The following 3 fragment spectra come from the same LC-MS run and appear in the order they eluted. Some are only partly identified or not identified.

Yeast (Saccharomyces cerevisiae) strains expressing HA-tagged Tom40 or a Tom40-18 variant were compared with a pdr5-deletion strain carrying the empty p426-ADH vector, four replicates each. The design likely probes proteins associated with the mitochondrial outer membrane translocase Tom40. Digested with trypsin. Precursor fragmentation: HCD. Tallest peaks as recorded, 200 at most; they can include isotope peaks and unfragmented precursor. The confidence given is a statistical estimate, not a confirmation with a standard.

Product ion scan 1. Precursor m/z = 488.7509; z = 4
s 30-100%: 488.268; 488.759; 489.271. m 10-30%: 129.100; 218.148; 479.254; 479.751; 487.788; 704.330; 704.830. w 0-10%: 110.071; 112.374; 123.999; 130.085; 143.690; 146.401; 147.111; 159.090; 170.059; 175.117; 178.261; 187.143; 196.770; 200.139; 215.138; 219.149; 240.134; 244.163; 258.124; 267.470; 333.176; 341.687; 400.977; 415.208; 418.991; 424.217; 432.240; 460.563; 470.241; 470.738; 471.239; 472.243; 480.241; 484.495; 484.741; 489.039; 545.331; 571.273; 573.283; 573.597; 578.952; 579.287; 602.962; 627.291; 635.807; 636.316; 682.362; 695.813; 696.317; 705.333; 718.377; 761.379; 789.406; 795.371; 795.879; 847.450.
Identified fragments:
- y1, 147.111
- y2, 218.148
- y3, 333.176
- y4, 432.240
- y5, 545.331
- y12^3, 480.241
- b9^2, 571.273
- b10^2, 635.807
- b11^2, 704.330
- b14^3, 578.952
- y1-H2O, 129.100
- y1-NH3, 130.085
- y2-H2O, 200.139
- y4-NH3, 415.208
- b2-NH3, 240.134
- b10-NH3^2, 627.291
- b11-NH3^2, 695.813
- precursor-NH3^4, 484.495
- internal EHIV, 479.254
- immonium H, 110.071
- y2 iso1, 219.149
- b14^3 iso1, 579.287
- b11-NH3^2 iso1, 696.317
- b11^2 iso1, 704.830
- b11^2 iso2, 705.333
Peptide: KQEQDQIRN(deam)EHIVDAK (0.55); alternatively KQEQ(deam)DQIRNEHIVDAK (0.20); alternatively KQ(deam)EQDQIRNEHIVDAK (0.10); alternatively KQEQDQ(deam)IRNEHIVDAK (0.10)
Too few site-determining ions to place the modification firmly.
Precursor neutral mass: 1950.974 Da

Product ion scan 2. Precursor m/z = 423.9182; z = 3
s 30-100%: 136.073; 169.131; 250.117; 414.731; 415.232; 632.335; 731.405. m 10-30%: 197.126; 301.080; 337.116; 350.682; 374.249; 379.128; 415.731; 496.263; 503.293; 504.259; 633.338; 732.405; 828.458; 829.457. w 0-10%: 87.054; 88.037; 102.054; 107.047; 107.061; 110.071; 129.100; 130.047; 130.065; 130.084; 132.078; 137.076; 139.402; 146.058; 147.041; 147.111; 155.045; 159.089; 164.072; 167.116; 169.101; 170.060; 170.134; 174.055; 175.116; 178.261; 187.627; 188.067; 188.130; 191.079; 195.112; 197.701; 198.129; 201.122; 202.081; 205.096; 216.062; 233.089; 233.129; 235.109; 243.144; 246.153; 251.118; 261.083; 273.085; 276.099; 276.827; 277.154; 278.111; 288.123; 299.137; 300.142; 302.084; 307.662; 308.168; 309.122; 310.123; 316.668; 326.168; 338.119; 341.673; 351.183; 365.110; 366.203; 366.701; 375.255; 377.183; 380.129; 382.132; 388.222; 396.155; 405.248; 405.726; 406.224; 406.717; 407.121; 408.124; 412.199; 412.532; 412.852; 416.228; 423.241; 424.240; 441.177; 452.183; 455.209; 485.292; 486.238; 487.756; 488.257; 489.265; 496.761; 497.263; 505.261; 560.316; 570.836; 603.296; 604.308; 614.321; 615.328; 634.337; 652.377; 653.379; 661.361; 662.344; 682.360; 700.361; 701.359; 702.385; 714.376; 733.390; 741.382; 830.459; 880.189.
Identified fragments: nothing assigned
Peptide: no peptide assigned
Precursor neutral mass: 1268.733 Da

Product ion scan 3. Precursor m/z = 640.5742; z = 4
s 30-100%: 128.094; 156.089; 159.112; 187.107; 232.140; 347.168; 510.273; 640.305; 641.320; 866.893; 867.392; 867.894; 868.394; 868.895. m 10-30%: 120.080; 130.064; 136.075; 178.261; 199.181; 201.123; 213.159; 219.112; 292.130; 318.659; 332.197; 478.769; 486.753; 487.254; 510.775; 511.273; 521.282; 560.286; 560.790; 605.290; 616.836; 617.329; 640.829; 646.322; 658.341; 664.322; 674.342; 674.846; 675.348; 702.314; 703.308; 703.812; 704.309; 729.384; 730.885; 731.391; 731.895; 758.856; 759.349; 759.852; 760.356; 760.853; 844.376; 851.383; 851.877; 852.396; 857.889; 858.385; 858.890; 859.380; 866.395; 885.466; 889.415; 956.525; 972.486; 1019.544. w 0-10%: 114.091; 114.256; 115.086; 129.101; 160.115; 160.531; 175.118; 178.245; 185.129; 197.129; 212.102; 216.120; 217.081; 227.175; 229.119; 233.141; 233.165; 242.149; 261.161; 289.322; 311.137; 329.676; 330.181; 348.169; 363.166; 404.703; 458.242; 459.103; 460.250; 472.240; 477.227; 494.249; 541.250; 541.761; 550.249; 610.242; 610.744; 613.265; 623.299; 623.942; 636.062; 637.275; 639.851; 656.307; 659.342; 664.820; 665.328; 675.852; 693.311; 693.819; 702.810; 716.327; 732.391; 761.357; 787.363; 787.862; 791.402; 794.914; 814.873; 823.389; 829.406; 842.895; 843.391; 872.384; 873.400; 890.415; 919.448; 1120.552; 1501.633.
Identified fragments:
- y1, 175.118
- y5, 521.282
- y6, 658.341
- y6^2, 329.676
- y7, 729.384
- y9, 885.466
- y10^2, 486.753
- y11^2, 560.286
- y12^2, 616.836
- y13^2, 674.342
- y14^2, 730.885
- y15^2, 794.914
- b5^2, 318.659
- b7^2, 404.703
- b11^2, 664.322
- b8-H2O^2, 477.227
- b9-H2O^2, 541.250
- b14-NH3^2, 829.406
- a1, 114.091
- precursor-H2O^4, 636.062
- internal FSG, 292.130
- immonium F, 120.080
- immonium Y, 136.075
- y10^2 iso1, 487.254
- y11^2 iso1, 560.790
- y6 iso1, 659.342
- b11^2 iso1, 664.820
- b11^2 iso2, 665.328
- y13^2 iso1, 674.846
- y13^2 iso2, 675.348
- y13^2 iso3, 675.852
- y14^2 iso1, 731.391
- y14^2 iso2, 731.895
- y14^2 iso3, 732.391
Peptide: (fo)-LKDNHATYQLDLFSGVAHGFAAR (0.60); alternatively LK(fo)DNHATYQLDLFSGVAHGFAAR (0.15); alternatively LKDNHAT(fo)YQLDLFSGVAHGFAAR (0.10)
Too few site-determining ions to place the modification firmly.
Precursor neutral mass: 2558.268 Da